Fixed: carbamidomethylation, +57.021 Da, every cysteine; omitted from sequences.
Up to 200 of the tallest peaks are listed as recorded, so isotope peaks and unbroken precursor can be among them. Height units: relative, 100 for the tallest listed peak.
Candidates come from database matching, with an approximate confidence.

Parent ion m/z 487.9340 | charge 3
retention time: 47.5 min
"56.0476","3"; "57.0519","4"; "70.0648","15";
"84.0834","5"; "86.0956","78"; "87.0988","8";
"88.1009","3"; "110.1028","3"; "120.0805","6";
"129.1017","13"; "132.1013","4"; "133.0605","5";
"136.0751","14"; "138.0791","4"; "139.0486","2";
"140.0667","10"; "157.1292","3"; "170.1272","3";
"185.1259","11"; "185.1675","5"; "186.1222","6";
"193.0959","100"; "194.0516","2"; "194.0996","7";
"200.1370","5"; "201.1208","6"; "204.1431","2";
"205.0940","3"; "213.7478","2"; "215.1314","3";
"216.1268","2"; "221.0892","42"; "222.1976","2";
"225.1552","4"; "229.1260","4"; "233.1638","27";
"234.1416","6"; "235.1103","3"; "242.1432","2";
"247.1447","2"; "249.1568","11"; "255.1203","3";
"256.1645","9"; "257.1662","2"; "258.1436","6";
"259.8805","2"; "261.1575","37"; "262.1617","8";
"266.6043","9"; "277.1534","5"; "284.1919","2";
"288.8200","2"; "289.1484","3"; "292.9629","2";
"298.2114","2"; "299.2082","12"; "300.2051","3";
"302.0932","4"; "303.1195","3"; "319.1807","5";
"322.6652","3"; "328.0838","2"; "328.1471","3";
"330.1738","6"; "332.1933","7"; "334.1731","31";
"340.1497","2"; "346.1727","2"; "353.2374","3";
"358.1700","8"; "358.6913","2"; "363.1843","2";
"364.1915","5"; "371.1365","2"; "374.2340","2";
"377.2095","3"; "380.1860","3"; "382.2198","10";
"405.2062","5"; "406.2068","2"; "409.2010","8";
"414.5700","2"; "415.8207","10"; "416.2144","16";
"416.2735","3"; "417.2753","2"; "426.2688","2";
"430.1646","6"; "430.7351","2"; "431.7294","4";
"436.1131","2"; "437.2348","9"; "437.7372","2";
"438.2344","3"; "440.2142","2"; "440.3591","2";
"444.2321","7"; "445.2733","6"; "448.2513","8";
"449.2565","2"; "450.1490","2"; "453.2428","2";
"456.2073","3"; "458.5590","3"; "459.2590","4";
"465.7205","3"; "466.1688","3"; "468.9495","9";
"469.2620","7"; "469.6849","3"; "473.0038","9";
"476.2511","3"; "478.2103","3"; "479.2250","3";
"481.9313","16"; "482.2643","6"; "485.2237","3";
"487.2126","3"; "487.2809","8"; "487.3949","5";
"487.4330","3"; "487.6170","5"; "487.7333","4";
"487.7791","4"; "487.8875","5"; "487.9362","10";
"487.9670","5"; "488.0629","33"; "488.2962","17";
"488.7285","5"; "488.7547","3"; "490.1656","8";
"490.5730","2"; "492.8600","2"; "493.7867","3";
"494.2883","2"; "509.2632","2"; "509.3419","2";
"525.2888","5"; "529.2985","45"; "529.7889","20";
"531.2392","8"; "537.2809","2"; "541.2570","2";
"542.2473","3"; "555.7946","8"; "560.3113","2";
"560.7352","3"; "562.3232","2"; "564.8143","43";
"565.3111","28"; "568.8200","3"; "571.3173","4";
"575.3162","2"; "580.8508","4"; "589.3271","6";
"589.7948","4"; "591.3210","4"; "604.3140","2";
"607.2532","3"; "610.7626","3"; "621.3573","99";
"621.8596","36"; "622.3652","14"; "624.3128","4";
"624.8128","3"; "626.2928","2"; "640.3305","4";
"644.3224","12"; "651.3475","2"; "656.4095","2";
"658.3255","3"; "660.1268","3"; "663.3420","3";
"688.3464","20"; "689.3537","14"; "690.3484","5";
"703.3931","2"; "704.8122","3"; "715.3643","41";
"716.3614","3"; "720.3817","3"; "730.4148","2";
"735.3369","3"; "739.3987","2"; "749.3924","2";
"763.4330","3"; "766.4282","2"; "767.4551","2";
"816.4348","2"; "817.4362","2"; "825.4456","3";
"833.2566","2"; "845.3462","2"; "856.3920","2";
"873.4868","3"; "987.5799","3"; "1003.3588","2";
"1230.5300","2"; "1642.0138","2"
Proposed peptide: GYLAALGKPIDESK
Conf.: 90%
Chemical formula: C66H108N16O21
Monoisotopic mass: 1460.7875 Da
Bond coverage: 10 of 13
Source protein: Subtilisin-like protease (L484_008170, W9SXT6)
Protein positions: 243-256
Precursor neutral mass: 1460.780 Da
Residues the ladder does not order: G1-Y2, P9-I10, S13-K14
Peak labels:
* 234.1416 = y2+
* 363.1843 = y3+
* 478.2103 = y4+
* 688.3464 = y6+
* 816.4348 = y7+
* 437.2348 = y8++
* 493.7867 = y9++
* 529.2985 = y10++
* 564.8143 = y11++
* 621.3573 = y12++
* 414.5700 = y12+++
* 221.0892 = b2+
* 334.1731 = b3+
* 405.2062 = b4+
* 476.2511 = b5+
* 589.3271 = b6+
* 129.1017 = y1-H2O+
* 571.3173 = b6-H2O+
* 193.0959 = a2+
* 448.2513 = a5+
* 481.9313 = p-H2O+++
* 487.9362 = p+++
* 185.1259 = int(LA)
* 186.1222 = int(GK)
* 249.1568 = int(YL-CO)
* 256.1645 = int(LAA)
* 277.1534 = int(YL)
* 299.2082 = int(LGK)
* 70.0648 = imm. P
* 86.0956 = imm. L/I
* 136.0751 = imm. Y
* 87.0988 = imm. L/I M+1
* 194.0996 = a2+ M+1
* 257.1662 = int(LAA) M+1
* 406.2068 = b4+ M+1
* 437.7372 = y8++ M+1
* 449.2565 = a5+ M+1
* 482.2643 = p-H2O+++ M+1
* 494.2883 = y9++ M+1
* 565.3111 = y11++ M+1
* 621.8596 = y12++ M+1
* 622.3652 = y12++ M+2
* 689.3537 = y6+ M+1
* 817.4362 = y7+ M+1

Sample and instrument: Sample: Morus alba. Conditions of this sample: material: suspension culture cells; extract: total protein, phenol extraction, tryptic digest. Enzymatic digestion was performed using trypsin. Run on 6550 iFunnel Q-TOF LC/MS, fragmented with CID.